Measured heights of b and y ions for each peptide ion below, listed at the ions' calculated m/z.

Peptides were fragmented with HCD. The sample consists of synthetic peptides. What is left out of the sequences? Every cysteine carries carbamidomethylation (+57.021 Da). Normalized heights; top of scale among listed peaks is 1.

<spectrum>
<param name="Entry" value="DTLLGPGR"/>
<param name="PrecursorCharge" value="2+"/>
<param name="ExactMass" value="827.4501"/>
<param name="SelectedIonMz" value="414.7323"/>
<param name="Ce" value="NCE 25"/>
<peak_mz>175.119 217.082 306.695 329.193 330.166 386.215 443.250 499.299 612.383</peak_mz>
<intensity>0.020 0.190 0.040 0.120 0.200 1.000 0.020 0.720 0.270</intensity>
<ion>"y1" "b2" "y6(2+)" "y3" "b3" "y4" "b4" "y5" "y6"</ion>
</spectrum>

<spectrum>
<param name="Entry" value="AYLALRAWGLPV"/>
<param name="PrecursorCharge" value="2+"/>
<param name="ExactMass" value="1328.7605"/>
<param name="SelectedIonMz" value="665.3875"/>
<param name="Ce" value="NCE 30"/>
<peak_mz>215.139 235.108 328.223 348.192 419.229 688.414 759.451 798.462 911.546 945.531 982.583 1002.552 1095.667 1115.636</peak_mz>
<intensity>1.000 0.070 0.020 0.030 0.020 0.020 0.020 0.030 0.040 0.060 0.060 0.110 0.040 0.530</intensity>
<ion>"y2" "b2" "y3" "b3" "b4" "b6" "b7" "y7" "y8" "b8" "y9" "b9" "y10" "b10"</ion>
</spectrum>

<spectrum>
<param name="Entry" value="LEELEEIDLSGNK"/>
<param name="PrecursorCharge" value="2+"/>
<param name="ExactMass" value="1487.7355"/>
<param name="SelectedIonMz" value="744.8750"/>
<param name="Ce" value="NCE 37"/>
<peak_mz>147.113 243.134 261.156 318.177 372.177 405.209 485.261 518.293 614.303 633.320 746.404 875.447 1004.490 1117.573 1228.594 1246.616</peak_mz>
<intensity>0.050 1.000 0.100 0.200 0.500 0.400 0.040 0.240 0.020 0.240 0.140 0.120 0.130 0.060 0.020 0.040</intensity>
<ion>"y1" "b2" "y2" "y3" "b3" "y4" "b4" "y5" "b5" "y6" "y7" "y8" "y9" "y10" "b11" "y11"</ion>
</spectrum>

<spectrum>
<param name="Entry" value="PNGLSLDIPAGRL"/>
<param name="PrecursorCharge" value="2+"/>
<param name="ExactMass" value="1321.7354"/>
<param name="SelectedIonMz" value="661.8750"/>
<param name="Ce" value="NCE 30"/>
<peak_mz>132.102 212.103 269.124 345.224 382.208 416.262 469.241 513.314 582.325 596.328 613.349 626.398 697.352 741.425 810.436 854.509 941.541 1054.625 1111.647 1191.648 1225.690</peak_mz>
<intensity>0.030 0.400 0.540 0.040 0.270 0.050 0.090 1.000 0.050 0.040 0.010 0.660 0.190 0.460 0.070 0.270 0.810 0.110 0.340 0.030 0.200</intensity>
<ion>"y1" "b2" "b3" "y3" "b4" "y4" "b5" "y5" "b6" "b12(2+)" "y12(2+)" "y6" "b7" "y7" "b8" "y8" "y9" "y10" "y11" "b12" "y12"</ion>
</spectrum>

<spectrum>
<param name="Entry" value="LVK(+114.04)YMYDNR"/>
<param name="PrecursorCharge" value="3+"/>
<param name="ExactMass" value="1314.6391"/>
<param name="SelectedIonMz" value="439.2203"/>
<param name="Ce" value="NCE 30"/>
<peak_mz>175.119 213.160 284.130 289.162 404.189 455.298 552.251 567.252 618.361 698.293 749.401 861.356</peak_mz>
<intensity>0.200 0.160 0.040 0.820 0.600 0.070 0.110 1.000 0.090 0.450 0.070 0.330</intensity>
<ion>"y1" "b2" "y4(2+)" "y2" "y3" "b3" "y7(2+)" "y4" "b4" "y5" "b5" "y6"</ion>
</spectrum>

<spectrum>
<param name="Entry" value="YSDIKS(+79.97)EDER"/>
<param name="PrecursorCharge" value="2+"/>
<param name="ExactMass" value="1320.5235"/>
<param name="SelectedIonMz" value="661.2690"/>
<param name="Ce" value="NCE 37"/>
<peak_mz>175.119 251.103 304.162 366.130 419.188 422.166 478.708 479.214 536.221 548.231 579.737 607.309 715.229 843.324 956.408 1158.467</peak_mz>
<intensity>0.230 0.100 1.000 0.510 0.090 0.090 0.080 0.080 0.050 0.120 0.070 0.020 0.070 0.030 0.040 0.010</intensity>
<ion>"y1" "b2" "y2" "b3" "y3" "y6(2+)" "y7(2+)" "b4" "y8(2+)" "y4" "y9(2+)" "b5" "y5" "y6" "y7" "y9"</ion>
</spectrum>